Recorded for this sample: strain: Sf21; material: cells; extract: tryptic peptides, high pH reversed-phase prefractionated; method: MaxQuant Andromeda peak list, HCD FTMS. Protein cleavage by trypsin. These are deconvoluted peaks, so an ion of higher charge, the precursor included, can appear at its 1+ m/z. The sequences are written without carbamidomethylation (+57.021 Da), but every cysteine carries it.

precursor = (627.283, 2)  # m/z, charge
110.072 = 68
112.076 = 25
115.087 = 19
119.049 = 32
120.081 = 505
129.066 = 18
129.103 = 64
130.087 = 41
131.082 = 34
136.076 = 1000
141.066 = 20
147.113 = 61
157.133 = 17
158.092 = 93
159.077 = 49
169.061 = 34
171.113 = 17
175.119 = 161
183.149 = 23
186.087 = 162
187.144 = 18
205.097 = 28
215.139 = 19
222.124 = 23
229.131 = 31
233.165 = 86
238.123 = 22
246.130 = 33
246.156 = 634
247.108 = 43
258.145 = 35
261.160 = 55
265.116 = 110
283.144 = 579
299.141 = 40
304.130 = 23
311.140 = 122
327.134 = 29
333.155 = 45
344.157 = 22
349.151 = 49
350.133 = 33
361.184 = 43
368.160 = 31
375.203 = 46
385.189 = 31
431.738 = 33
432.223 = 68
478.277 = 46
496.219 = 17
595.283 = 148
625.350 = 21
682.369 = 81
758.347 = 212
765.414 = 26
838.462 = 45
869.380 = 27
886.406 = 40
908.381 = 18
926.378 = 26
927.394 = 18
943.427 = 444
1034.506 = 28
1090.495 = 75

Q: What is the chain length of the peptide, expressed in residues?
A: 10 amino acid residues.

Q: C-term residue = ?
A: It is arginine (R).

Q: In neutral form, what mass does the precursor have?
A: (m/z − 1.00728) × 2 = 1252.551 Da.

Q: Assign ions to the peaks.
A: 175.119 (y1) | 246.156 (y2) | 361.184 (y3) | 432.223 (y4) | 595.283 (y5) | 758.347 (y6) | 886.406 (y7) | 943.427 (y8) | 1090.495 (y9) | 311.140 (b2) | 368.160 (b3) | 496.219 (b4) | 158.092 (y1-17) | 229.131 (y2-17) | 344.157 (y3-17) | 869.380 (y7-17) | 283.144 (a2) | 186.087 (internal GQ) | 205.097 (internal FG) | 299.141 (internal YY-28) | 327.134 (internal YY) | 333.155 (internal FGQ) | 349.151 (internal GQY) | 350.133 (internal YAD) | 120.081 (immonium F) | 136.076 (immonium Y)

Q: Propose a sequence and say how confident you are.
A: YFGQYYADAR
Assignment confidence: 0.99
Lower-ranked matches: none

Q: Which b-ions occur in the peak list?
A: b2, b3 and b4.

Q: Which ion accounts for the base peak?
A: m/z 136.076 is immonium Y: the immonium ion of tyrosine.